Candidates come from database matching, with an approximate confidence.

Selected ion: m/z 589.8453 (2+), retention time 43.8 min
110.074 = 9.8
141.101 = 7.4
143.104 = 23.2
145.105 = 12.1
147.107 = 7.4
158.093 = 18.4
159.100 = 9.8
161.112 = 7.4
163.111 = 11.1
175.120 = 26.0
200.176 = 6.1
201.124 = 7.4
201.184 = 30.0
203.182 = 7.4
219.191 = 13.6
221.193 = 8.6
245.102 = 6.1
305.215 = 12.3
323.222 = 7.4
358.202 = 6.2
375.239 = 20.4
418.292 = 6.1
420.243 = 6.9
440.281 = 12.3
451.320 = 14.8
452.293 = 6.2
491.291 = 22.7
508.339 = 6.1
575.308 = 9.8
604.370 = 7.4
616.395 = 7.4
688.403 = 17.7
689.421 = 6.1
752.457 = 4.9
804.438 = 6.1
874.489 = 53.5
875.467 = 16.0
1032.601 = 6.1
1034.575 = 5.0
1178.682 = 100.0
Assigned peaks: y1 (175.12), y3 (375.24), y5 (575.31), y6 (688.40), b1 (491.29), b2 (604.37), y1-NH3 (158.09), y3-NH3 (358.20), parent (1178.68), intact tag (305.22)
Interpretation: [iTRAQ8plex]-WLAESIR
Probability correct: 0.80
Measured neutral mass: 1177.676 Da

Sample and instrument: Species of origin: Homo sapiens. Sample conditions: strain: Calu-3; material: cells. The proteins were cleaved with trypsin. Analysis was carried out on TripleTOF 5600.